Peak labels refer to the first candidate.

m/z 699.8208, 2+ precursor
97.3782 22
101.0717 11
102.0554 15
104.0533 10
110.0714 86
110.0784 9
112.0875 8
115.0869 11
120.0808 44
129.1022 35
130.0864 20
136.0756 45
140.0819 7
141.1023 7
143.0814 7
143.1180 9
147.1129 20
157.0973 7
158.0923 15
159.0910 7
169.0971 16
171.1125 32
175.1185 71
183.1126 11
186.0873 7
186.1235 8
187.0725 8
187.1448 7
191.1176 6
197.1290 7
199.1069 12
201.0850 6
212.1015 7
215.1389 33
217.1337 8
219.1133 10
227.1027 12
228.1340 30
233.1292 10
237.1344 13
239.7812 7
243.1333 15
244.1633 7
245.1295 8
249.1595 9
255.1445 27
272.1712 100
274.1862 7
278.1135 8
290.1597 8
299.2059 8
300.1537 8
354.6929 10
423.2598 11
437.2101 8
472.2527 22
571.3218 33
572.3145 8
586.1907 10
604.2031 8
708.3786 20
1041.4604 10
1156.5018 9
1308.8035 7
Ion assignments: 175.1185 y1 +R | 272.1712 y2 +P | 472.2527 y4 +AE | 571.3218 y5 +V | 708.3786 y6 +H | 354.6929 y6++ | 1156.5018 y10 | 243.1333 b2 +LE | 158.0923 y1-NH3 | 255.1445 y2-NH3 | 215.1389 a2 | 143.1180 int VA-CO | 171.1125 int VA | 199.1069 int EP-CO | 201.0850 int AE | 227.1027 int EP | 237.1344 int HV | 300.1537 int VAE | 437.2101 int HVAE | 102.0554 immonium E | 104.0533 immonium M | 110.0714 immonium H | 112.0875 immonium R-NH3
Proposed peptide: LEDDSMHVAEPR
Match probability: 0.99
Chemical formula: C57H91N17O22S
Theoretical neutral mass: 1397.6245 Da
Explained intensity: 53%
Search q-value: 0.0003
Organism: Chlamydomonas reinhardtii
Neutral mass: 1397.627 Da
Specificity: one end was not made by the enzyme

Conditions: The origin of the sample is Chlamydomonas reinhardtii. The study characterises the ciliary glycocalyx of Chlamydomonas reinhardtii, whose main component is the mucin-like glycoprotein FMG1B, using cryo-EM, cryo-ET and proteomics, and compares wild type with fmg1b and fmg1a-fmg1b mutants. The runs deposited here are in-source CID LC-MS/MS analyses of isolated cilia from the wild-type strain, used to identify N-glycosites of FMG1B. Experimental condition: strain: M32; genotype: wild type; material: isolated cilia. Proteins were subjected to digestion with trypsin. Instrument used: Q Exactive HF. Fragmentation used: HCD.